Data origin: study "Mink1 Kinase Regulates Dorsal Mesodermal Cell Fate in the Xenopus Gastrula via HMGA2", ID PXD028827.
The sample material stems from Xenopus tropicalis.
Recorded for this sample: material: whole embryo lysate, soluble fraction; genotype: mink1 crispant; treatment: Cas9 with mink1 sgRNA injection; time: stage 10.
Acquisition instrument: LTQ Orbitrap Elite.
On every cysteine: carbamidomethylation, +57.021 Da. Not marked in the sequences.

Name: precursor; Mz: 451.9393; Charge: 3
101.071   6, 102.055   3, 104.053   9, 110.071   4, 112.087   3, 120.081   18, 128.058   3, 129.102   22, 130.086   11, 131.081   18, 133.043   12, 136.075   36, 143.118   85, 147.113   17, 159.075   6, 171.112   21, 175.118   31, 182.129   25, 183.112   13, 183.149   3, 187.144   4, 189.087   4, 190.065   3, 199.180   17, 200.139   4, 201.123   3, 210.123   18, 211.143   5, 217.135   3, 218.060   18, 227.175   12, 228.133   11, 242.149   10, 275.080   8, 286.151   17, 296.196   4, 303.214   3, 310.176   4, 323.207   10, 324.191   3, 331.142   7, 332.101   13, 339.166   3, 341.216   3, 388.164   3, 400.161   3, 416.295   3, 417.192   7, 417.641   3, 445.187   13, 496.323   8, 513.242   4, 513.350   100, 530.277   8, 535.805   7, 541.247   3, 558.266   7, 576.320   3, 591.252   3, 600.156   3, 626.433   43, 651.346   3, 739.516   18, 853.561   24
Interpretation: GLLGCNIIPLKR
Estimated probability: 99%
Competing matches: nothing close
Precursor error: -0.1 ppm
Explained intensity: 61%
Bond coverage: 10 of 11
Measured neutral mass: 1352.796 Da
Fragment ions: 175.118 is y1 | 303.214 is y2 | 416.295 is y3 | 513.350 is y4 | 626.433 is y5 | 739.516 is y6 | 853.561 is y7 | 535.805 is y9++ | 171.112 is b2 | 341.216 is b4 | 200.139 is y3-NH3++ | 496.323 is y4-NH3 | 323.207 is b4-H2O | 143.118 is a2 | 183.149 is int. IP-CO | 190.065 is int. GC-CO | 199.180 is int. LL-CO | 211.143 is int. IP | 218.060 is int. GC | 227.175 is int. LL | 228.133 is int. NI | 275.080 is int. CN | 331.142 is int. LGC | 332.101 is int. GCN | 388.164 is int. CNI | 445.187 is int. LGCN | 112.087 is Imm-R-NH3 | 133.043 is Imm-C(cam)